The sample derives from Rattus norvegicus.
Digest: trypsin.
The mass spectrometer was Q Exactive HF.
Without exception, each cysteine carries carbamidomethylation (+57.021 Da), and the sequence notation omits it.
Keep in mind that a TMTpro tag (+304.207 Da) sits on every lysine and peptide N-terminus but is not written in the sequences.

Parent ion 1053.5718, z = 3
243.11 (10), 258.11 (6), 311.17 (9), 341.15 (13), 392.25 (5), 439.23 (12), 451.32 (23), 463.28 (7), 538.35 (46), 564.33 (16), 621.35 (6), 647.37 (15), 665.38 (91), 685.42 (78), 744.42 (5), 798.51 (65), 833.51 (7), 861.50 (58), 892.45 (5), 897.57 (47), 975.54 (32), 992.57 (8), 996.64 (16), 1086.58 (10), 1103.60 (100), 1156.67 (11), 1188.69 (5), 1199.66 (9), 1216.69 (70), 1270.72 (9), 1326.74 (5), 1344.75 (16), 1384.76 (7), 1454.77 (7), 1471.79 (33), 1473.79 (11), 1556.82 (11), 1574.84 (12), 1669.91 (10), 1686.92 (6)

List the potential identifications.
1) SATTPVNQIQETISNNCVVIFSK	0.99

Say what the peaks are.
243.11: internal NQ, 258.11: internal QE, 311.17: internal PVN, 392.25: b_1+, 439.23: internal PVNQ, 451.32: y_1+, 463.28: b_2+, 538.35: y_2+, 564.33: b_3+, 647.37: b_4-H2O+, 665.38: b_4+, 685.42: y_3+, 744.42: b_5-H2O+, 798.51: y_4+, 833.51: a_6+, 861.50: b_6+, 897.57: y_5+, 975.54: b_7+, 996.64: y_6+, 1086.58: b_8-NH3+, 1103.60: b_8+, 1156.67: y_7+, 1188.69: a_9+, 1199.66: b_9-NH3+, 1216.69: b_9+, 1270.72: y_8+, 1326.74: b_10-H2O+, 1344.75: b_10+, 1384.76: y_9+, 1454.77: y_10-NH3+, 1471.79: y_10+, 1473.79: b_11+, 1556.82: b_12-H2O+, 1574.84: b_12+, 1669.91: b_13-H2O+

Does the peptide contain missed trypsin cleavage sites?
Zero missed sites.

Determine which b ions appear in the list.
b1, b2, b3, b4, b6, b7, b8, b9, b10, b11 and b12.

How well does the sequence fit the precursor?
Error in ppm: -0.1 (calculated m/z 1053.5719).

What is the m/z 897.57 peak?
mz=897.57; ion=y_5+; description=the last 5 residues (VIFSK), charge 1+